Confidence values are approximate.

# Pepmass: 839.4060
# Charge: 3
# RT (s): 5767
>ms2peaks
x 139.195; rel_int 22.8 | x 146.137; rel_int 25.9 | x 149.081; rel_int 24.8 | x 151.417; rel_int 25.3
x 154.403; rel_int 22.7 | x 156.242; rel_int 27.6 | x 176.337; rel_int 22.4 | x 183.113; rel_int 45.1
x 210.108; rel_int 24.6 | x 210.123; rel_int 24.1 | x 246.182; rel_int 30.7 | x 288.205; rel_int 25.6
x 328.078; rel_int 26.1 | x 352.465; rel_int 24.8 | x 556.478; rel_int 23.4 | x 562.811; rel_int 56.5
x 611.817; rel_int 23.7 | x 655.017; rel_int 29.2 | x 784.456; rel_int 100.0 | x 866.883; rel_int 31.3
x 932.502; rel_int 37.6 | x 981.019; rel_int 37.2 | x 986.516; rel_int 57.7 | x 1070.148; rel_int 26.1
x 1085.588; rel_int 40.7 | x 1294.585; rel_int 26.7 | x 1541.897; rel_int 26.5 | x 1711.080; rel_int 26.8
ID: [Gln->pyro-Glu]-QVDDDPDGDKLLHVSDPLEQAVK (prob. 0.90)
Chemical formula: C108H170N28O41; Precursor mass error: -4.6 ppm; Backbone bonds with an ion: 7 of 22; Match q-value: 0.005; From protein: Uncharacterized protein (AXG93_1865s1270, A0A176WGR3); Species: Marchantia polymorpha
Peak annotations: 183.113 = a2; 246.182 = y2; 611.817 = y11++; 784.456 = y7; 866.883 = b16++; 932.502 = y17++; 981.019 = y18++; 986.516 = y9; 1085.588 = y10; 1294.585 = b12

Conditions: Species: Marchantia polymorpha. The sample was digested using trypsin. Spectra were recorded on Orbitrap Exploris 480 using HCD fragmentation.